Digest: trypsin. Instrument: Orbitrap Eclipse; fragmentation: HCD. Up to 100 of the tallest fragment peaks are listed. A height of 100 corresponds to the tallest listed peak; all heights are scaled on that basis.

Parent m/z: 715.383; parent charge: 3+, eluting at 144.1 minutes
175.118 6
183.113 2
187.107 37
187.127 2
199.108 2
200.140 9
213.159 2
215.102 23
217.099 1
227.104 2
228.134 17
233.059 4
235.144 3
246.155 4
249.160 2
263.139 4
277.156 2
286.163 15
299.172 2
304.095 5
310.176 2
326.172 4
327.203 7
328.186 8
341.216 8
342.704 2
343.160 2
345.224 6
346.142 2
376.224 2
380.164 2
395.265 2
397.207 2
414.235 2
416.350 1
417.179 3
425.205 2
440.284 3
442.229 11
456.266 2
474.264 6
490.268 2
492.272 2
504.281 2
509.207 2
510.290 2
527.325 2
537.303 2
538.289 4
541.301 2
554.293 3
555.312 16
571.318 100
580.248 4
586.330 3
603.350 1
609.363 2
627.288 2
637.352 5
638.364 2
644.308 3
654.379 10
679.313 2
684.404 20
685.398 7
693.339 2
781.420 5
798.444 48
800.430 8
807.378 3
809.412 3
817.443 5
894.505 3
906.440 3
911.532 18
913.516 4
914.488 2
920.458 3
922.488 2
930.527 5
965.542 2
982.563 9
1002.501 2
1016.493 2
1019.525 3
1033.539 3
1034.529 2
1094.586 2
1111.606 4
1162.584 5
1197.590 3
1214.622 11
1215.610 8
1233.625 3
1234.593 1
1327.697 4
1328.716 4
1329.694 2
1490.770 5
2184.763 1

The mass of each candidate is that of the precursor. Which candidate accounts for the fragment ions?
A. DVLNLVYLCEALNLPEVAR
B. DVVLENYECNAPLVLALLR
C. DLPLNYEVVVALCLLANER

Chosen: A (DVLNLVYLCEALNLPEVAR). A count of matched b and y ions gives 26 for A, 3 for B and 2 for C.

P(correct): 0.99
What each peak is: y1 175.118; a2 187.107; internal PE-CO 199.108; internal LN-CO 200.140; internal VL 213.159; b2 215.102; internal LC 217.099; internal PE 227.104; internal LN 228.134; internal CE 233.059; internal VY-CO 235.144; y2 246.155; internal VY 263.139; y5-H2O^2+ 277.156; y5^2+ 286.163; internal ALN 299.172; internal CEA 304.095; b3-H2O 310.176; internal PEV 326.172; internal VLN 327.203; b3 328.186; internal LNL 341.216; y6^2+ 342.704; y3 345.224; internal LCE 346.142; internal LVY 376.224; internal YLC 380.164; internal PEVA 397.207; a4 414.235; internal LCEA 417.179; b4-NH3 425.205; internal VLNL 440.284; b4 442.229; y8^2+ 456.266; y4 474.264; internal NLVY 490.268; internal YLCE 509.207; b5-H2O 537.303; b5-NH3 538.289; y5-NH3 554.293; b5 555.312; y5 571.318; b6-NH3 637.352; b6 654.379; y6 684.404; y7-NH3 781.420; y7 798.444; b7 817.443; y8-NH3 894.505; y8 911.532; b8 930.527; y9 982.563; b9 1033.539; y10-NH3 1094.586; y10 1111.606; b10 1162.584; y11-NH3 1197.590; y11 1214.622; b11-H2O 1215.610; b11 1233.625; y12 1327.697; y13 1490.770